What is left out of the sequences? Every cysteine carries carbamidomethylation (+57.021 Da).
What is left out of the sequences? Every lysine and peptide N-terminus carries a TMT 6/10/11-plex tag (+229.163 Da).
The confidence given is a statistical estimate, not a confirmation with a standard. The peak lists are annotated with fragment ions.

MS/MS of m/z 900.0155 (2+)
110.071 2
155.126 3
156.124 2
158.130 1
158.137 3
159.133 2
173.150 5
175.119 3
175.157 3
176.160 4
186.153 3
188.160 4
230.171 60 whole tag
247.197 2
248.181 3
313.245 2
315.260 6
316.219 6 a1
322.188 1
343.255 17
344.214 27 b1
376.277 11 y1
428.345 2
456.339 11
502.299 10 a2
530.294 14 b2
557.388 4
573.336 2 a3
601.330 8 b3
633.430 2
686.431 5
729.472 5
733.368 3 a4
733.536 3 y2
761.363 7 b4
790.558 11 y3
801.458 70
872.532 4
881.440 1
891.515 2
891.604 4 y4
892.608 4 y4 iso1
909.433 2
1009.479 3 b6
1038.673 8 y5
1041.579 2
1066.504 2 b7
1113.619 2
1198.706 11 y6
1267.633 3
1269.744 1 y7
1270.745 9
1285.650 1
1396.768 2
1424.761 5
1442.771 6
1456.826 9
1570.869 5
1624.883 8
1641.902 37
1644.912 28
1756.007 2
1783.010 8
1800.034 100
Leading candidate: NWACFTGKK, 0.99
Modified residues: only the fixed ones | Theoretical neutral mass: 1798.0168 Da | Precursor mass error: -0.2 ppm | Share of listed intensity explained: 32% | Backbone bonds with an ion: 8 of 8 | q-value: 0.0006 | Source protein: Dipeptidyl peptidase 1 (CTSC, P53634) | Residues: 133-141 | Organism: Homo sapiens | Stretches of unproven order: none

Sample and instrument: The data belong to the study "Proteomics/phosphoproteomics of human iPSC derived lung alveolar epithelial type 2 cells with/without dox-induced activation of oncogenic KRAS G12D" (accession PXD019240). The analysed material came from Homo sapiens. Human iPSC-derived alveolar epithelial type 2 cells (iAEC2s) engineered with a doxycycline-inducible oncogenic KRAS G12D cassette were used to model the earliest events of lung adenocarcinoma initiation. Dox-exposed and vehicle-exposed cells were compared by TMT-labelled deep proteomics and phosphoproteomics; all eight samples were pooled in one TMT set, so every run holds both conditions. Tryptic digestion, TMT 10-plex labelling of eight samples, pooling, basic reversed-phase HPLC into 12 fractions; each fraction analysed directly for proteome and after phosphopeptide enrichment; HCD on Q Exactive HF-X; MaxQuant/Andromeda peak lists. Experimental condition: strain: iPSC line with NKX2-1 GFP and SFTPC tdTomato reporters; material: iPSC-derived alveolar epithelial type 2 cells; genotype: doxycycline-inducible KRAS G12D in AAVS1; extract: whole proteome; tmt mix: doxycycline vs vehicle. The digesting enzyme was trypsin. Spectra were acquired on Q Exactive HF-X. Fragments with a clear isotope pattern were recalculated as singly charged ions.